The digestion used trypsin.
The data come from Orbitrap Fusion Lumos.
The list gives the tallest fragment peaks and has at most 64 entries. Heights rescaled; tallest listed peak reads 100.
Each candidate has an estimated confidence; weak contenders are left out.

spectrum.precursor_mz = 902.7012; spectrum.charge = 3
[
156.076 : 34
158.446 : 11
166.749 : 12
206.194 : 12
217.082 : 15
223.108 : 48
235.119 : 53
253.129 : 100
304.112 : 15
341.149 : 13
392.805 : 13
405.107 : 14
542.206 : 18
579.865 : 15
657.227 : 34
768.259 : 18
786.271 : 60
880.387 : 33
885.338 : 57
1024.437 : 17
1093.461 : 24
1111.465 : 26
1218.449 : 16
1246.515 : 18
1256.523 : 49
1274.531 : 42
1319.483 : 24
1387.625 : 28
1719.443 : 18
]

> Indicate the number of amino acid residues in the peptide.
A total of 23 residues.

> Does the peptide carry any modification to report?
Yes, modified as follows: carbamidomethylation on C20.

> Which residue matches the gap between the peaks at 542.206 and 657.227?
Gap 115.021: aspartate (D), residue mass 115.027.

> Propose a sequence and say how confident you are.
SYYESHLGSSYITDSMVEDC[Carbamidomethyl]EPH
Probability correct: 0.99

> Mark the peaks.
156.08 y1, 217.08 int(ES), 223.11 a2, 235.12 y2-18, 253.13 y2, 304.11 int(TDS), 405.11 int(EDC[Carbamidomethyl]), 542.21 y4, 657.23 y5, 768.26 y6-18, 786.27 y6, 880.39 b7, 885.34 y7, 1024.44 b9, 1093.46 b10-18, 1111.47 b10, 1218.45 y10, 1256.52 b11-18, 1274.53 b11, 1319.48 y11, 1387.63 b12

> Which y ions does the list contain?
y1, y2, y4, y5, y6, y7, y10 and y11.

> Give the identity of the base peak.
That's y2 at m/z 253.129, in other words the last 2 residues (PH), charge 1+.

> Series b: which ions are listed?
b7, b9, b10, b11 and b12.